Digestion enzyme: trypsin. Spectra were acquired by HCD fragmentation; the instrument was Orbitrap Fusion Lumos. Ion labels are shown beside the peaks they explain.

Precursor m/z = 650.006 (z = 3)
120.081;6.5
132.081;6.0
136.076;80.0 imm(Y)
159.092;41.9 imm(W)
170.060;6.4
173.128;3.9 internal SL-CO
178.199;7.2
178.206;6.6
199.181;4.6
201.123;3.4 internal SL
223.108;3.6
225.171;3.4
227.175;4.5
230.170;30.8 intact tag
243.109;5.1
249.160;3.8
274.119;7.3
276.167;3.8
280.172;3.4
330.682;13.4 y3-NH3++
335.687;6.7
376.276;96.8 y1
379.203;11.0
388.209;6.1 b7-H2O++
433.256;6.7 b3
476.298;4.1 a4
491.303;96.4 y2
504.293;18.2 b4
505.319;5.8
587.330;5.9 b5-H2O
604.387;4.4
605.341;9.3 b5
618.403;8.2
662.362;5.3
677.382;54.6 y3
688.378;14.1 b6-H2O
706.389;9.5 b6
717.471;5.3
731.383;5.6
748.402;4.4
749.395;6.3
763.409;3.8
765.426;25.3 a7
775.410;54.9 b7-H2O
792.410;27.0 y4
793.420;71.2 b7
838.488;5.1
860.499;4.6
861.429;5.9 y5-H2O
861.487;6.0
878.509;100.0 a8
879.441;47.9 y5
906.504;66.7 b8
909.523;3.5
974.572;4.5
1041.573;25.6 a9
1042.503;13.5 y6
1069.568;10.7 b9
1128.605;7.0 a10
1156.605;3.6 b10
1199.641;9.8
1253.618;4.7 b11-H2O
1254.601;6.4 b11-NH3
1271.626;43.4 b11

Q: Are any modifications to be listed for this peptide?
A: Yes, it carries a TMT 6/10/11-plex tag on K14.

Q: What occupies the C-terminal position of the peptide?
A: Lysine, symbol K.

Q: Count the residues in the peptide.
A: Length: 14 residues.

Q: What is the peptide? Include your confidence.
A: RLYATTSLYSDWDK(tmt)
How sure: 0.99

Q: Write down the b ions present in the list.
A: b3, b4, b5, b6, b7, b8, b9, b10 and b11.